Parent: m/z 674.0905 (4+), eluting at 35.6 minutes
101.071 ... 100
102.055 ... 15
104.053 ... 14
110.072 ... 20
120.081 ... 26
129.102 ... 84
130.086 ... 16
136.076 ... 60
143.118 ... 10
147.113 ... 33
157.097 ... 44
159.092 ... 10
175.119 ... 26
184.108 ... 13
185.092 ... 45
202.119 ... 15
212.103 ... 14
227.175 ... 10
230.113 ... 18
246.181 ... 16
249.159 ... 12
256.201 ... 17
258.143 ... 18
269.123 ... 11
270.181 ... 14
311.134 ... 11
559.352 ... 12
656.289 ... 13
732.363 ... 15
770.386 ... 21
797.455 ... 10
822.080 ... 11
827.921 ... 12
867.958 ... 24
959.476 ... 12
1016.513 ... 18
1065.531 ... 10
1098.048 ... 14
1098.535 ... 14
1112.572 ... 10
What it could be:
#1 [Carbamidomethyl]-ATGVLYDYVNKYHWEHTGLTLR (30%)
Neutral mass: 2692.333 Da
Peaks accounted for: {"101.071": "a_1", "102.055": "immonium E", "110.072": "immonium H", "129.102": "int GV-CO", "136.076": "immonium Y", "157.097": "int GV", "159.092": "immonium W", "175.119": "y_1", "202.119": "a_2", "212.103": "b_2-H2O", "230.113": "b_2", "258.143": "int TGV", "269.123": "b_3-H2O", "270.181": "int GVL", "559.352": "y_5", "732.363": "y_17+++", "797.455": "y_7", "822.080": "y_20+++", "827.921": "y_13++", "1016.513": "y_16++", "1098.048": "y_17++", "1112.572": "y_9"}

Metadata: This sample is of Homo sapiens origin. Sample conditions: material: HDL from plasma; clinical group: hemodialysis, non-diabetic. The digesting enzyme was trypsin. Acquired on Q Exactive.